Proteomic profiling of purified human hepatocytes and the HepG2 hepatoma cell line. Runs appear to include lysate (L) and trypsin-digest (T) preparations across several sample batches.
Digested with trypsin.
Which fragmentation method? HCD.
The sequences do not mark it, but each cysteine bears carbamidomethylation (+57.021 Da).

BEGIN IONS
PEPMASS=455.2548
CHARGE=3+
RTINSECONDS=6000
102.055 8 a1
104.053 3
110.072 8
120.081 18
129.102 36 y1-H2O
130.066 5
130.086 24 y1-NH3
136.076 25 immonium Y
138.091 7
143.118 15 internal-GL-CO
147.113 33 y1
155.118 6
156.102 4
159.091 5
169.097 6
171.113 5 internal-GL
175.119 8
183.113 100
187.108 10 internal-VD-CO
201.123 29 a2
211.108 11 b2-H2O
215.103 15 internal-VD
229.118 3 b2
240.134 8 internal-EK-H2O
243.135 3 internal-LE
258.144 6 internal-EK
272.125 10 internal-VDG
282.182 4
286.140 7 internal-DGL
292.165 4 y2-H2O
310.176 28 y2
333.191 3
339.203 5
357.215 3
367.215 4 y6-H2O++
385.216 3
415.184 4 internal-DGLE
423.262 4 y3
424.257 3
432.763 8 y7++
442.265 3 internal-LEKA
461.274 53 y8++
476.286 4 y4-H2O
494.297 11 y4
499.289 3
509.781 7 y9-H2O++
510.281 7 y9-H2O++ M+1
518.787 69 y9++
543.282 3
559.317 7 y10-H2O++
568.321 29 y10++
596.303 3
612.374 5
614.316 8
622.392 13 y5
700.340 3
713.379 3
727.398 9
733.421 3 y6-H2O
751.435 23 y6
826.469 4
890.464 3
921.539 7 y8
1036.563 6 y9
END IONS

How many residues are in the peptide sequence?
12 residues in total.

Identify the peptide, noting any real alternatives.
1) EVVDGLEKAIYK (very strong, 99%)

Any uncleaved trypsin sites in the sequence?
1, on the C-terminal side of K8.

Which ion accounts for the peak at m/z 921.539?
The peak at m/z 921.539 is assigned to y8, which represents the last 8 residues (GLEKAIYK), charge 1+.

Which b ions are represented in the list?
b2.